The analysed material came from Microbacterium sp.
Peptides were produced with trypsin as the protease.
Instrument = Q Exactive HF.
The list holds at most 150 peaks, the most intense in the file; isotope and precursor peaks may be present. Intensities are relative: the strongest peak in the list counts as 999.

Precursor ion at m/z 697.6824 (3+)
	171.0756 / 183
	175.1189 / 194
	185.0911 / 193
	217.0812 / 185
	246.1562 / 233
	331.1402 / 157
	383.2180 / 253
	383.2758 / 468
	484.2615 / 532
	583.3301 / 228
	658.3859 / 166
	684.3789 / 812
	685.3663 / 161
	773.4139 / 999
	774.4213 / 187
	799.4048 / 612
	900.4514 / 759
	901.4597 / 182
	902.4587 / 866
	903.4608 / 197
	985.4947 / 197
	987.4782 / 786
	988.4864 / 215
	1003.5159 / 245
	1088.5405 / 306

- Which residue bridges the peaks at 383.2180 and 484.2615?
  With a residue mass of 101.0477, threonine (T) matches the gap of 101.0435.

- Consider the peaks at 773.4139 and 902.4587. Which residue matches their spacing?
  The gap amounts to 129.0448; the matching residue is glutamate (E) at residue mass 129.0426.

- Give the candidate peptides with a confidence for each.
  RLISSTDETTSTDTVTHAR (confidence 0.99)

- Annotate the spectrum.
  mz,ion
773.41,b(7)
902.46,b(8)
684.38,y(6)
987.48,y(9)
900.45,y(8)
799.40,y(7)
484.26,y(4)
383.28,b(3)
1088.54,y(10)
383.22,y(3)
246.16,y(2)
583.33,y(5)
988.49,y(9) M+1
903.46,b(8) M+1
985.49,b(9)-H2O
175.12,y(1)
774.42,b(7) M+1
217.08,internal TD
901.46,y(8) M+1
658.39,b(6)

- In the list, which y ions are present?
  y1, y2, y3, y4, y5, y6, y7, y8, y9 and y10.

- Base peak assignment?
  It is b(7) at m/z 773.4139: the first 7 residues (RLISSTD), charge 1+.

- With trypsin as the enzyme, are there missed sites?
  1 (after R1).